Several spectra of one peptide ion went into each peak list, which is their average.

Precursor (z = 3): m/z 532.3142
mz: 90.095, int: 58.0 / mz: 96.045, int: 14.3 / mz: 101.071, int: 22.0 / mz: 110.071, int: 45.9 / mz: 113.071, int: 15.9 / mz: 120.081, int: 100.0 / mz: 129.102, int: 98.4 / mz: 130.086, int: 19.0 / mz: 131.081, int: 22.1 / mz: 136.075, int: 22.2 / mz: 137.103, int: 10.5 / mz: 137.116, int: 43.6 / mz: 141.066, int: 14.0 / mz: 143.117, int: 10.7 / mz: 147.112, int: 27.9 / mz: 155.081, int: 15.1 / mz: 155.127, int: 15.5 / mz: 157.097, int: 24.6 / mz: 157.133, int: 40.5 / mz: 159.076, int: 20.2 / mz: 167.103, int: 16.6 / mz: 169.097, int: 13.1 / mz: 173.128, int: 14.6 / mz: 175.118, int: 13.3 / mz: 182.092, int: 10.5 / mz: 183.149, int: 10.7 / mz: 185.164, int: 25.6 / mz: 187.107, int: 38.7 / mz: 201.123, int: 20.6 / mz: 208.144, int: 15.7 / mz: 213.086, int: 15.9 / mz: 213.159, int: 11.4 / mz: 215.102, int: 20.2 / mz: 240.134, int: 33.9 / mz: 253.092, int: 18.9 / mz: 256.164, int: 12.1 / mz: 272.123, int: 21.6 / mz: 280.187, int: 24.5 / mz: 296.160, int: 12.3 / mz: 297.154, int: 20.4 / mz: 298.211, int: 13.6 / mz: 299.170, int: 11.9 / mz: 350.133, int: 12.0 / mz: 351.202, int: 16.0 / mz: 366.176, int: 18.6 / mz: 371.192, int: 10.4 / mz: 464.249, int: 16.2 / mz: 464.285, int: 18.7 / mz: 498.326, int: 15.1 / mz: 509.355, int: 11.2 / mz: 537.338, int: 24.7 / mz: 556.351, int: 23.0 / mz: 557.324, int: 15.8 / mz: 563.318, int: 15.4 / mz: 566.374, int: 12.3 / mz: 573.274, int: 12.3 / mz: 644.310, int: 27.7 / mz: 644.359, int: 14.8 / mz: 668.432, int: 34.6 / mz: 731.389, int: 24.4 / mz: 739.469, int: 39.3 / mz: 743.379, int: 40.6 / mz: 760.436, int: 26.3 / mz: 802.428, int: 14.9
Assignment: TGK[Label:13C(6)15N(2)]YDAVIALGTVIR[Label:13C(6)15N(4)] (firm)
Modified residues: a heavy SILAC label on K3 and a heavy SILAC label on R15; Molecular formula: C59[13C]12H121N13[15N]6O21; Calculated mass: 1593.9209 Da; Cleavages seen: 8 of 14; From protein: 6,7-dimethyl-8-ribityllumazine synthase (ribE, P61714); Protein positions: 70-84; Stretches of unproven order: T1-G2, K3-D5, L10-G11, T12-V13, I14-R15
Marked peaks: a_2 = 131.081; immonium Y = 136.075; b_2-18 = 141.066; b_2 = 159.076; y_2 = 298.211; internal YDA = 350.133; b_9^2+ = 464.249; y_4 = 498.326; y_5-18 = 537.338; b_5 = 573.274; b_6 = 644.310; y_6 = 668.432; y_7 = 739.469; b_7 = 743.379

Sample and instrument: This sample is of Escherichia coli origin. MS/MS fragmentation: HCD.